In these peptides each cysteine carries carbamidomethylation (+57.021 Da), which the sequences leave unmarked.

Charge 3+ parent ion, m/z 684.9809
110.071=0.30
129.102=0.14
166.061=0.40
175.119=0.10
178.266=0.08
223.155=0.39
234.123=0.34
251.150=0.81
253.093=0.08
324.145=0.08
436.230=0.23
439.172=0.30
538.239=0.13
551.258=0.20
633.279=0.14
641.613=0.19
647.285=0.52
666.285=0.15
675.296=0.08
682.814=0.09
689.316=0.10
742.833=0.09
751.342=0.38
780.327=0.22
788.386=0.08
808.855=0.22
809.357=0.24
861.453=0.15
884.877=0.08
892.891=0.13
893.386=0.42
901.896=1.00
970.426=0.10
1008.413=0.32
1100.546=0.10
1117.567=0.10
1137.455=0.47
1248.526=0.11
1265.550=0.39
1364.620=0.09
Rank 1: IHWDHVKENNNDDNFR
Posterior probability: 99%
Modified residues: none; Chemical formula: C88H125N29O29; Monoisotopic mass: 2051.9198 Da; Precursor error: +0.5 ppm; Bond coverage: 13 of 15; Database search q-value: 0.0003; Protein's organism: Saccharomyces cerevisiae; Residues whose order the peaks leave open: N14-F15
Labelled peaks: 110.071 (immonium H), 175.119 (y1), 223.155 (a2), 251.150 (b2), 253.093 (internal DH), 324.145 (internal HW), 436.230 (y3), 439.172 (y7-NH3(2+)), 538.239 (internal WDHV), 551.258 (y4), 633.279 (y10(2+)), 647.285 (y15(3+)), 666.285 (y5), 682.814 (y11(2+)), 689.316 (b5), 742.833 (b12-H2O(2+)), 751.342 (y12(2+)), 780.327 (y6), 788.386 (b6), 808.855 (y13(2+)), 809.357 (b13(2+)), 892.891 (y14-H2O(2+)), 893.386 (y14-NH3(2+)), 901.896 (y14(2+)), 970.426 (y15(2+)), 1008.413 (y8), 1137.455 (y9), 1248.526 (y10-NH3), 1265.550 (y10), 1364.620 (y11)

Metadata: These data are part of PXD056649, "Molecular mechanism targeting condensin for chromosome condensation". organism=Saccharomyces cerevisiae. Purified proteins crosslinked with BS3 (or EDC/NHS), resolved by SDS-PAGE, bands reduced, alkylated, digested with GluC plus trypsin or trypsin only; EASY-Spray 50 cm C18 nanoLC, Orbitrap Fusion Lumos, high/high MS and MS2 in Orbitrap. Peptides were generated by digestion with trypsin. MS/MS acquired on Orbitrap Fusion Lumos.